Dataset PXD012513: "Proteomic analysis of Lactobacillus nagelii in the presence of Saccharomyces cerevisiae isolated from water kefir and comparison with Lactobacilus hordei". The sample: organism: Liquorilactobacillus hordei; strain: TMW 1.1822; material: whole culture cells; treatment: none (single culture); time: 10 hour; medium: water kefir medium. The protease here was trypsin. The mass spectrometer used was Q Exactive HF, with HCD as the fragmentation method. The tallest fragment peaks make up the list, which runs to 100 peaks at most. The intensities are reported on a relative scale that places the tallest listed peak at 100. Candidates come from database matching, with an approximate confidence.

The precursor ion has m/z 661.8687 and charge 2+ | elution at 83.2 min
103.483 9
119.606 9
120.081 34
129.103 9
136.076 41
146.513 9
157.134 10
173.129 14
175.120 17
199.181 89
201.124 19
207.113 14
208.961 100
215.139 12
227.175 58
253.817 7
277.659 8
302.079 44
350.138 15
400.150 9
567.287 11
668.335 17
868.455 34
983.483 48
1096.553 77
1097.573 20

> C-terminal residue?
Arginine, symbol R.

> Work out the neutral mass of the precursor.
The m/z less the proton mass (1.00728), all multiplied by 2, is 1321.723 Da.

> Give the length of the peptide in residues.
11 residues.

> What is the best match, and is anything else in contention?
LIIDSLTTQYR
Probability correct: 0.99

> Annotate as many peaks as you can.
136.076: immonium Y, 173.129: internal SL-CO, 175.120: y1, 199.181: a2, 201.124: internal SL, 215.139: internal LT, 227.175: b2, 567.287: y4, 668.335: y5, 868.455: y7, 983.483: y8, 1096.553: y9